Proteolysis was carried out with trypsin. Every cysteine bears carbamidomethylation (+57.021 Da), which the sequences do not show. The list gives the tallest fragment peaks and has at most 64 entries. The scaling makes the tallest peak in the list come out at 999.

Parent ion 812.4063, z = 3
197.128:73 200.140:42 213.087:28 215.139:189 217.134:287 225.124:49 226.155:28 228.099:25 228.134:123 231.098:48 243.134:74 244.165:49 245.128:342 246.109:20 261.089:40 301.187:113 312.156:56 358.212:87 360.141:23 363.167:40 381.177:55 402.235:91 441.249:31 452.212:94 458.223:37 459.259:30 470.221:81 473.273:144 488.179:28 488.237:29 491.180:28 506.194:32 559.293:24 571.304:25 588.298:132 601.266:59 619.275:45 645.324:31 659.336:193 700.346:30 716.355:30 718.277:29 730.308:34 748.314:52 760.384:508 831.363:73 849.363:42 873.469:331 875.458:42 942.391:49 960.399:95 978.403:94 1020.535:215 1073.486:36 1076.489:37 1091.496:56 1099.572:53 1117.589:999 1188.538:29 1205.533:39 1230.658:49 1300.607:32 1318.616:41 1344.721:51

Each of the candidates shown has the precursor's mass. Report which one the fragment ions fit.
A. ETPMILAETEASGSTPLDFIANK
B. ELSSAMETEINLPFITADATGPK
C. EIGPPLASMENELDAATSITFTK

Candidate B, ELSSAMETEINLPFITADATGPK.

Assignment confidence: firm
Labelled peaks:
y11: 1117.589
y8: 760.384
internal-PF: 245.128
y9: 873.469
internal-PF-28: 217.134
y10: 1020.535
y7: 659.336
a2: 215.139
y5: 473.273
y6: 588.298
y5-18(2+): 228.134
y3: 301.187
b9-18: 960.399
b9: 978.403
y4: 402.235
internal-LPF: 358.212
b5-18: 470.221
b2: 243.134
b8-18: 831.363
b6-18: 601.266
b10: 1091.496
b3-18: 312.156
y11-18: 1099.572
b7: 748.314
y13: 1344.721
y12: 1230.658
y2: 244.165
b2-18: 225.124
internal-ET: 231.098
b6: 619.275
b8: 849.363
b12: 1318.616
internal-ME: 261.089
b11: 1205.533
internal-TEIN: 458.223
b10-18: 1073.486
b7-18: 730.308
b12-18: 1300.607
internal-PFITAD: 645.324
internal-PFIT: 459.259
b5: 488.237
y2-18: 226.155
internal-ET-18: 213.087
internal-METE: 491.180
internal-SSA-18: 228.099
y11(2+): 559.293
internal-ETE: 360.141
internal-SSA: 246.109